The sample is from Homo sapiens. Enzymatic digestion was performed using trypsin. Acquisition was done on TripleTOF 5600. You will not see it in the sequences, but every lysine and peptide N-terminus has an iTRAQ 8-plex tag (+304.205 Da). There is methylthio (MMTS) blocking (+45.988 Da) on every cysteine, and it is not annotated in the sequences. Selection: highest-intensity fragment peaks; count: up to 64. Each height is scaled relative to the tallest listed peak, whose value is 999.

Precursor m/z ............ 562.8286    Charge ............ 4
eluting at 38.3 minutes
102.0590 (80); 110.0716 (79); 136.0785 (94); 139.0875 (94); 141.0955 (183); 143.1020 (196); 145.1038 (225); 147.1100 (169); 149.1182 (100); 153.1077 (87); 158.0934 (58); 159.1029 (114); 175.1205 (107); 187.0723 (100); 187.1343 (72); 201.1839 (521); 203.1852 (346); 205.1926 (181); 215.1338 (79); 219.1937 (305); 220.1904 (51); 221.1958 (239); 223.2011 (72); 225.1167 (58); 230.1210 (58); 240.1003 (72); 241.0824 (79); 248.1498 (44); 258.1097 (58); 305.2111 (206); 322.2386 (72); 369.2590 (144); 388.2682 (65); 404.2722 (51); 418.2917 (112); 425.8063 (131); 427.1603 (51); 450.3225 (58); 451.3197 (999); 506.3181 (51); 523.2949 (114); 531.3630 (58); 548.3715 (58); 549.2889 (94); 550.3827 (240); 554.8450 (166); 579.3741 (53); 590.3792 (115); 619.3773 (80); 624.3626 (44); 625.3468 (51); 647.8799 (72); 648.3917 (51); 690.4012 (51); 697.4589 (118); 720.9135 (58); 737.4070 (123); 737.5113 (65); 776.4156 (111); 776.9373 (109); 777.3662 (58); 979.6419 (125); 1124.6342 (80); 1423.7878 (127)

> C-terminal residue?
It is lysine (K).

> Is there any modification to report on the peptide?
Negative.

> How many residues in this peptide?
Residues: 11.

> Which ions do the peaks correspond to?
305.21 = cleaved tag; 369.26 = b1^2; 425.81 = b2^2; 451.32 = y1; 550.38 = y2; 554.85 = b4^2; 619.38 = b5^2; 647.88 = b6^2; 697.46 = y3; 737.51 = b1; 776.42 = b8^2; 979.64 = b3; 1423.79 = b7

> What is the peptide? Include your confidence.
KLEEEGEQFVK - very strong

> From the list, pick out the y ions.
y1, y2 and y3.

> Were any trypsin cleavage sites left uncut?
The enzyme failed to cut after K1, giving a count of 1.

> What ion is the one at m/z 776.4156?
m/z 776.4156 is identified as b8^2, representing the first 8 residues (KLEEEGEQ), charge 2+.

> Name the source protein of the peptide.
Sterol carrier protein 2 (SCP2, P22307), residues 443 to 453.